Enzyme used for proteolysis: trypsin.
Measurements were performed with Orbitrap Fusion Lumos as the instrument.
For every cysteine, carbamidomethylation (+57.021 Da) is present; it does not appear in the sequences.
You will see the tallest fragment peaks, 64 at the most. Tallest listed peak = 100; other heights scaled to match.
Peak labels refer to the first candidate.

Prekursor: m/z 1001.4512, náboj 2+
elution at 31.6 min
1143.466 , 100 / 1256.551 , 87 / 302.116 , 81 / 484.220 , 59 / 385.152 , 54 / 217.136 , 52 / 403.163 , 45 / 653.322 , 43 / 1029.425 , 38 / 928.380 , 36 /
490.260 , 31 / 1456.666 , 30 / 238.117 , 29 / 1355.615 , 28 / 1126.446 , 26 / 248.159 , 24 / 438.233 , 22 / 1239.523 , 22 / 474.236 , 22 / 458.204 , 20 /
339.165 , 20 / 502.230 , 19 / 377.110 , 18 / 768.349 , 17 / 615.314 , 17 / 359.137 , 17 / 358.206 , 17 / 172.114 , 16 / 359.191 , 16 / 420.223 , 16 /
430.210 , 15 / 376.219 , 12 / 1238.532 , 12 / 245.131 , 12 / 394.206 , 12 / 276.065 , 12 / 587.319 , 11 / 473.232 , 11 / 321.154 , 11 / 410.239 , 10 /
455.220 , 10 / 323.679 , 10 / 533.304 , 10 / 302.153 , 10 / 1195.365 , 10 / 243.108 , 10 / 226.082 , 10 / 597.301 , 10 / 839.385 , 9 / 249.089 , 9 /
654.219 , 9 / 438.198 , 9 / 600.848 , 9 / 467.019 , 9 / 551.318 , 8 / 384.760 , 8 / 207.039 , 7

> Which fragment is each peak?
- 1143.466: y9
- 1256.551: y10
- 302.116: int PGM(ox)
- 217.136: a2
- 403.163: int PGM(ox)T
- 653.322: y5
- 1029.425: y8
- 928.380: y7
- 490.260: y4
- 1456.666: y12
- 1355.615: y11
- 1126.446: y9-NH3
- 248.159: y2
- 1239.523: y10-NH3
- 502.230: int PGM(ox)TV
- 377.110: int TCD
- 768.349: y6
- 615.314: int PGM(ox)TVI
- 358.206: y3-H2O
- 359.191: y3-NH3
- 376.219: y3
- 1238.532: y10-H2O
- 245.131: b2
- 276.065: int CD
- 473.232: y4-NH3
- 243.108: int NQ
- 249.089: int M(ox)T

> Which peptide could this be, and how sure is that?
MLPGM(ox)TVINTCDYNQTK [0.95]

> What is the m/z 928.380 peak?
Identity of m/z 928.380: y7 - the last 7 residues (CDYNQTK), charge 1+.

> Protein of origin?
Transketolase, central region (Fjoh_0049, A5FNX8), residues 135 to 151.

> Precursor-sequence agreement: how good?
The computed m/z is 1001.4576; the error is therefore -6.4 ppm.

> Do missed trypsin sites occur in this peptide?
None.